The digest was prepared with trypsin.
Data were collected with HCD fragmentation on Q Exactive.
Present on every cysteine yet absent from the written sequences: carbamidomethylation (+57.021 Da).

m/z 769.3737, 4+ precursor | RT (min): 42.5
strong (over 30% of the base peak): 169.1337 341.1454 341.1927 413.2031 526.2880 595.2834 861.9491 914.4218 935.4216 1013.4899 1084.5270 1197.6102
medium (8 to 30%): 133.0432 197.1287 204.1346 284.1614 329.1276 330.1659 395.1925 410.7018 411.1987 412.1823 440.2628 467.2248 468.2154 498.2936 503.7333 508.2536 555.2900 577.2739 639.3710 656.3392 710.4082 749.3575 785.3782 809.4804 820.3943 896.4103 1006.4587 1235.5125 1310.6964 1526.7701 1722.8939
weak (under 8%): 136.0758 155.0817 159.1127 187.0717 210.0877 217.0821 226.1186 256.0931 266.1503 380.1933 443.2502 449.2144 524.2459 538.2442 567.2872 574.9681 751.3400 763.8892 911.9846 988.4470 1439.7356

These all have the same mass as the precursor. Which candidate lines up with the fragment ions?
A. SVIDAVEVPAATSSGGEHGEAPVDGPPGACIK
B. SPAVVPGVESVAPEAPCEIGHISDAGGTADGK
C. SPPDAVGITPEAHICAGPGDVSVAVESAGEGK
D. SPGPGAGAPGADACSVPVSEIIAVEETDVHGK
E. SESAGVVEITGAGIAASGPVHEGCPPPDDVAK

Option D: SPGPGAGAPGADACSVPVSEIIAVEETDVHGK. Matched fragment ions of the b and y series: 2 for A, 1 for B, 4 for C, 24 for D and 2 for E.

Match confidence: 0.85
Alternatives: PSGPGAGAPGADACSVPVSEIIAVEETDVHGK	0.10
Marked peaks under the best match:
  133.0432 C(cam) immonium
  155.0817 int PG
  169.1337 int VP-CO
  187.0717 int AD
  197.1287 int VP
  204.1346 y2+
  217.0821 int SE
  226.1186 int PGA
  266.1503 int SVP-H2O
  284.1614 int SVP
  330.1659 int SEI
  341.1454 int PGAD
  341.1927 y3+
  380.1933 int PGPGA
  412.1823 int PGADA
  413.2031 int PVSE
  440.2628 y4+
  443.2502 int SEII
  449.2144 b6-H2O+
  467.2248 b6+
  524.2459 b7+
  526.2880 int PVSEI
  555.2900 y5+
  567.2872 a8+
  574.9681 y16+++
  577.2739 b8-H2O+
  595.2834 b8+
  639.3710 int PVSEII
  656.3392 y6+
  749.3575 b10+
  763.8892 y14++
  785.3782 y7+
  820.3943 b11+
  861.9491 y16++
  896.4103 y8-H2O+
  914.4218 y8+
  935.4216 b12+
  988.4470 b13-H2O+
  1006.4587 b13+
  1013.4899 y9+
  1084.5270 y10+
  1197.6102 y11+
  1235.5125 b15-H2O+
  1310.6964 y12+
  1439.7356 y13+
  1526.7701 y14+
  1722.8939 y16+